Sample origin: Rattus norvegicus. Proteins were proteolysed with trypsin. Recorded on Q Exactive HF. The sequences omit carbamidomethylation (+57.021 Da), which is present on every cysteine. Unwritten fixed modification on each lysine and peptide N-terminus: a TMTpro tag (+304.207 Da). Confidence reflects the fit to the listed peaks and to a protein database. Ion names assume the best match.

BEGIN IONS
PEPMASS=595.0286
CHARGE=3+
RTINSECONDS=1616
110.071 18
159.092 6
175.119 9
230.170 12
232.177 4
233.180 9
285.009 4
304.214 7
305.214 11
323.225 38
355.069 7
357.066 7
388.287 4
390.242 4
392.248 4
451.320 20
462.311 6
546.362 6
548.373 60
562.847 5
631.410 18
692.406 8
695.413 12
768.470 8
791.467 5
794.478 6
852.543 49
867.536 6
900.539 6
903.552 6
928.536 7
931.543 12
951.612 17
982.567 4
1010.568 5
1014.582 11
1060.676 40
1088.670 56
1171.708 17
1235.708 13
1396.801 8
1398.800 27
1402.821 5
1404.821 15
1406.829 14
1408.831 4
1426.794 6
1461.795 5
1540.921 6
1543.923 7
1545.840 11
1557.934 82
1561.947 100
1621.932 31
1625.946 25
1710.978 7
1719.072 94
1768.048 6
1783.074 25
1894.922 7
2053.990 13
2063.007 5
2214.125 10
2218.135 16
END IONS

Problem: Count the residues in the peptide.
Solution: Residues: 7.

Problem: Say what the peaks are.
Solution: y_1 = 451.320, y_2 = 548.373, y_3 = 695.413, y_5 = 931.543, b_2 = 852.543, b_3 = 951.612, b_4 = 1088.670, b_5 = 1235.708, y_3-CH4SO = 631.410, y_4-CH4SO = 768.470, y_5-CH4SO = 867.536, y_6-CH4SO = 982.567, b_5-CH4SO = 1171.708, a_4 = 1060.676, p = 1783.074, H immonium = 110.071, whole tag = 305.214

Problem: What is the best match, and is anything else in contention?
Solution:
* KDVHM[+15.9949]PK - 99%

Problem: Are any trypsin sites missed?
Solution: Missed after K1; count 1.

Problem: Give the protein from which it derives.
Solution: Small ribosomal subunit protein eS10 (Rps10, P63326), residues 25 to 31; number of other genes with the same peptide: 3.

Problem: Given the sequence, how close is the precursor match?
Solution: Using the theoretical m/z of 595.0287, one obtains an error of -0.2 ppm.

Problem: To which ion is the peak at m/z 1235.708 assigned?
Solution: That peak, m/z 1235.708, is b_5: the first 5 residues (KDVHM), charge 1+.